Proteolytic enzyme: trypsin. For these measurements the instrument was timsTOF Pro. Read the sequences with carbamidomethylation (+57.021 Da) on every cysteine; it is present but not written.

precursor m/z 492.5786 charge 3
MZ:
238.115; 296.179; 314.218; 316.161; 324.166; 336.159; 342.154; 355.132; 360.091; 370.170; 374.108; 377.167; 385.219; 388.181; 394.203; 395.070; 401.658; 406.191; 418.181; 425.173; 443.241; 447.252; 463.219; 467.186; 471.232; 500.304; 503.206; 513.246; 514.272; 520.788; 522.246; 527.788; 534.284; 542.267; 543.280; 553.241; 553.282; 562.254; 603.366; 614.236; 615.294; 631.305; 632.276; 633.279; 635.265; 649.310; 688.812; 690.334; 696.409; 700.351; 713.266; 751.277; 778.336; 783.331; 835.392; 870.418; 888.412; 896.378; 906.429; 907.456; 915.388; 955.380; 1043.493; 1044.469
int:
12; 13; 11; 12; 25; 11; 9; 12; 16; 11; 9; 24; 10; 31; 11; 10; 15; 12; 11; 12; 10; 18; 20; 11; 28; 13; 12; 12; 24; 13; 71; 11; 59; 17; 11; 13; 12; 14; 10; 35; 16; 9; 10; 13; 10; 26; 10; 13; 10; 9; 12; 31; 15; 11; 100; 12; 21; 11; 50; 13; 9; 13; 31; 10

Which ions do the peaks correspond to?
447.252 (y4); 534.284 (y5); 649.310 (y6); 835.392 (y7); 906.429 (y8); 1043.493 (y9); 522.246 (y9 2+); 615.294 (y11 2+); 314.218 (y3-H2O); 631.305 (y6-H2O); 632.276 (y6-NH3); 888.412 (y8-H2O); 513.246 (y9-H2O 2+); 316.161 (b3-H2O); 324.166 (int. SVH); 388.181 (int. SDGK); 471.232 (int. FSVH)

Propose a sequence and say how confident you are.
- VFSVHAWDSDGKK, secure, 99%

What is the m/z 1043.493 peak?
Identity of m/z 1043.493: y9 - the last 9 residues (HAWDSDGKK), charge 1+.

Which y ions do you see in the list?
y4, y5, y6, y7, y8, y9 and y11.

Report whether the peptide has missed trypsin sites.
Yes; the enzyme missed 1, after K12.